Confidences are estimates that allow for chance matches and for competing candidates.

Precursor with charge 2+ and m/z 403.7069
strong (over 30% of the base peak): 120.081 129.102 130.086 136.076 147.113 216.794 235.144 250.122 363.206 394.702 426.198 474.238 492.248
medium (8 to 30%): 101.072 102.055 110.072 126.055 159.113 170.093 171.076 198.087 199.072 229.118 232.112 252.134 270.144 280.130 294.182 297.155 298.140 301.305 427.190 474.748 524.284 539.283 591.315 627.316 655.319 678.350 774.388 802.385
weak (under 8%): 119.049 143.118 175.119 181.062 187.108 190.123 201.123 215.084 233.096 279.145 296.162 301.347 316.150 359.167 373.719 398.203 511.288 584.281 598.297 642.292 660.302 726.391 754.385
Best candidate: QSVELCK (99%)
Elemental formula: C33H59N9O12S; Precursor mass error: -1.4 ppm; Explained intensity: 60%; Backbone bonds with an ion: 6 of 6; Measured neutral mass: 805.399 Da
Peak labels: {"a1": 101.072, "E immonium": 102.055, "y1-H2O": 129.102, "y1-NH3": 130.086, "y1": 147.113, "int SV-CO": 159.113, "int SV": 187.108, "b2-H2O": 198.087, "b2-NH3": 199.072, "int VE-CO": 201.123, "int VE": 229.118, "y2-H2O": 232.112, "y2-NH3": 233.096, "y2": 250.122, "y5(2+)": 296.162, "b3-H2O": 297.155, "b3-NH3": 298.140, "int SVE": 316.150, "y3": 363.206, "precursor-H2O(2+)": 394.702, "b4-H2O": 426.198, "y4-H2O": 474.238, "y4": 492.248, "b5-H2O": 539.283, "y5": 591.315, "b6-H2O": 642.292, "b6": 660.302, "y6": 678.350}

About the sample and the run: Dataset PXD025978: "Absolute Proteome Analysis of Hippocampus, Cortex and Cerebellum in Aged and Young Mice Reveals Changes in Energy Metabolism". This one is from Mus musculus. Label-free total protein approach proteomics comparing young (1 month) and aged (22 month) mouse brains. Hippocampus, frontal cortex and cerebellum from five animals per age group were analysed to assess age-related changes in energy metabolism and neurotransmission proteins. Conditions of this sample: strain: C57BL/10J; extract: SDS lysate, MED FASP LysC and trypsin digest. Proteins were digested with trypsin. How were the spectra acquired? On Q Exactive HF, using HCD.